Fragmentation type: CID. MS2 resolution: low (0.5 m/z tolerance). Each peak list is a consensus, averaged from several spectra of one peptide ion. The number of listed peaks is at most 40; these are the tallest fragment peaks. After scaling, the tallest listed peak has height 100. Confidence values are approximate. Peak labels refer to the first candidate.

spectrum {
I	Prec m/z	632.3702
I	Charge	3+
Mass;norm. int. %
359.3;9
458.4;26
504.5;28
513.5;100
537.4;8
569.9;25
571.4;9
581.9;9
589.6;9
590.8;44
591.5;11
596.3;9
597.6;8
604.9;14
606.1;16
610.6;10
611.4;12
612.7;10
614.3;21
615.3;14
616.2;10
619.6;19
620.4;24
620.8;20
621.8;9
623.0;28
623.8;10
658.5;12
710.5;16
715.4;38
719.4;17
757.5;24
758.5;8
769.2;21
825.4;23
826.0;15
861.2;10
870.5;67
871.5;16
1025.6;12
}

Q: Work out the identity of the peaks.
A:
* 359.3 = y3 +LAR
* 458.4 = y4 +V
* 571.4 = y5 +I
* 715.4 = y7 +GS
* 1025.6 = y10 +PNV
* 513.5 = y10++
* 569.9 = y11++ +L
* 757.5 = b7
* 870.5 = b8 +L
* 590.8 = b11++ +PNV
* 719.4 = b14++ +GSI
* 769.2 = b15++ +V
* 861.2 = b17++ +LA
* 581.9 = b11-H2O++
* 710.5 = b14-H2O++
* 610.6 = b12-H2O++ or y12-H2O++
* 619.6 = b12++ or y12++
* 658.5 = y6 or b6
* 825.4 = b16++ or y16-H2O++
* 758.5 = b7 13C
* 871.5 = b8 13C

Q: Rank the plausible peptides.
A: KVEETAVLPNVGSIVLAR 0.99

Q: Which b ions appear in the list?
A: b7, b8, b11, b14, b15 and b17.

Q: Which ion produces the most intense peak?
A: m/z 513.5, ion y10++, the last 10 residues (PNVGSIVLAR), charge 2+.